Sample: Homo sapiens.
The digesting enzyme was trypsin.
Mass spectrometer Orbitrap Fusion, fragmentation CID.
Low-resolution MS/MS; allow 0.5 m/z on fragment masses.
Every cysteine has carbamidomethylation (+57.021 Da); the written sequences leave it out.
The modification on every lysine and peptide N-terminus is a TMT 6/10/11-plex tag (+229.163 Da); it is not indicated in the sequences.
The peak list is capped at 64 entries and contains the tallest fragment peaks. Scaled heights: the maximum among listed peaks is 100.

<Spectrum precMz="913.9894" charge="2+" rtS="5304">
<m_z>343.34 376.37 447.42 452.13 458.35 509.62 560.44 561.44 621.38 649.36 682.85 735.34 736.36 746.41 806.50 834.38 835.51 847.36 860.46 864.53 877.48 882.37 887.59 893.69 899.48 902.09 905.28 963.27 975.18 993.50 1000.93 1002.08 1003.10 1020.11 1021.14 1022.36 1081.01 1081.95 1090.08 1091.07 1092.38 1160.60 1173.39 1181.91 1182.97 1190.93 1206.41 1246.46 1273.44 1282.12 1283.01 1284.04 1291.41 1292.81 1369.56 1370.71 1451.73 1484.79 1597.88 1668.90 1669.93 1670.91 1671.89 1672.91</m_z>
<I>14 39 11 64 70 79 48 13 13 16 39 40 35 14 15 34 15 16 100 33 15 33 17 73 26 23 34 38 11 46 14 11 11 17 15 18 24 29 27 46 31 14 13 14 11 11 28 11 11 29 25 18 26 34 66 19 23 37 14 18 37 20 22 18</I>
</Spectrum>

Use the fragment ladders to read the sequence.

The precursor is at m/z 913.9894, its charge is 2+, and its neutral mass is 1825.964 Da.

The y ladder begins at 19.018 (water plus a proton) and is read from the C-terminus:
y1 376.37: +357.35 = K(+229.16)
y3 649.36: +272.99 = a gap that could be C(+57.02) + L/I, or S + W
y5 864.53: +215.17 = a gap that could be N + T, or Q + S
y6 993.50: +128.97 = E
y7 1092.38: +98.88 = V
y8 1206.41: +114.03 = N
y9 1369.56: +163.15 = Y
y10 1484.79: +115.23 = D
Last y ion to whole peptide (MH+): 342.18 = L/I with the terminal +229.16

b series | from N-terminus | start H+ (1.007):
b1 343.34: +342.33 = L/I with the terminal +229.16
b2 458.35: +115.01 = D
b3 621.38: +163.03 = Y
b4 735.34: +113.96 = N
b5 834.38: +99.04 = V
b6 963.27: +128.89 = E
b 1451.73: +488.46 = a gap that could be K(+229.16) + M
From the end of the b ladder to the whole peptide (MH+, less water): 357.23 = K(+229.16)

Partial sequence: LDYNVE<gap 215.17><gap 272.99>K. Leu and Ile weigh the same, so both are written L.

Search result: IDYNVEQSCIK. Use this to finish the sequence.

215.17 = QS (calculated 215.091)
272.99 = C[+57.0215]I (calculated 273.115)
Whole peptide: calculated 1825.965 Da, measured 1825.964.

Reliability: almost certain, 99%
Peak identities: 343.34 is b1 | 376.37 is y1 | 458.35 is b2 | 621.38 is b3 | 649.36 is y3 | 735.34 is b4 | 834.38 is b5 | 835.51 is b5 M+1 | 847.36 is y5-NH3 | 864.53 is y5 | 905.28 is parent-H2O++ | 963.27 is b6 | 993.50 is y6 | 1092.38 is y7 | 1160.60 is b8-H2O | 1206.41 is y8 | 1369.56 is y9 | 1370.71 is y9 M+1 | 1451.73 is b10 | 1484.79 is y10